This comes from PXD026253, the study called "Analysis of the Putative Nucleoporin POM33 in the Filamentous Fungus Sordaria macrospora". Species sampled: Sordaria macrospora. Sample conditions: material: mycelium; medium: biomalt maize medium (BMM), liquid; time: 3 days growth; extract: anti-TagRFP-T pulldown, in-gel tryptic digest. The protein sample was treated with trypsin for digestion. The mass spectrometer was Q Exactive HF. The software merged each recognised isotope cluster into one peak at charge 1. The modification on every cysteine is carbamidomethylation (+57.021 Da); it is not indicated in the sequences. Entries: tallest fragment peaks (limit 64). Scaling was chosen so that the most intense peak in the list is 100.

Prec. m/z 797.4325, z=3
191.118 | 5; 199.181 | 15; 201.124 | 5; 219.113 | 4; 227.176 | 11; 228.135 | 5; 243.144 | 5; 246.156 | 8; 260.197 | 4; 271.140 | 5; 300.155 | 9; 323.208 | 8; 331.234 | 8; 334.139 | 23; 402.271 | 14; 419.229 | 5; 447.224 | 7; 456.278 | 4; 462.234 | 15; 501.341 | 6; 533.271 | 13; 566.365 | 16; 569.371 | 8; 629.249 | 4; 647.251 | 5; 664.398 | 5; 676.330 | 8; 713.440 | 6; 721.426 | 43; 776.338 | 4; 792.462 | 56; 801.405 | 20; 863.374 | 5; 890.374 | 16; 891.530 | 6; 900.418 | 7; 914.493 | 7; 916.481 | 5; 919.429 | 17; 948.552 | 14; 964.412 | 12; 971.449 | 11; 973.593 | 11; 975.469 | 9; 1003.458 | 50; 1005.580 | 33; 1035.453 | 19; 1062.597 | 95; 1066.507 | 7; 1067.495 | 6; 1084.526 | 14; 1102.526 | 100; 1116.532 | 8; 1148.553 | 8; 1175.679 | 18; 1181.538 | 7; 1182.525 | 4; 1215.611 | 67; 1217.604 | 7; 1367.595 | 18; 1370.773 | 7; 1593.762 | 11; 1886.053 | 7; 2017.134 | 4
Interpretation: ATESEEKDLVIIGGGVAGYVAAIK
Conf.: almost certain
Next best: none
Theoretical neutral mass: 2389.2741 Da
Precursor error: +0.7 ppm
Cleavages seen: 16 of 23
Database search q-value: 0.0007
From protein: Dihydrolipoyl dehydrogenase (SMACR_08297, A0A8S8ZJB7)
Residues: 34-57
Species: Sordaria macrospora
Cleavage: one end was not made by the enzyme
Annotated peaks:
y2	260.197
y3	331.234
y4	402.271
y5	501.341
y6	664.398
y7	721.426
y8	792.462
y9	891.530
y10	948.552
y11	1005.580
y12	1062.597
y13	1175.679
b6	647.251
b8	890.374
b9	1003.458
b10	1102.526
b11	1215.611
b10-H2O	1084.526
a9	975.469
II-CO internal	199.181
II internal	227.176
IGG internal	228.135
GGGV internal	271.140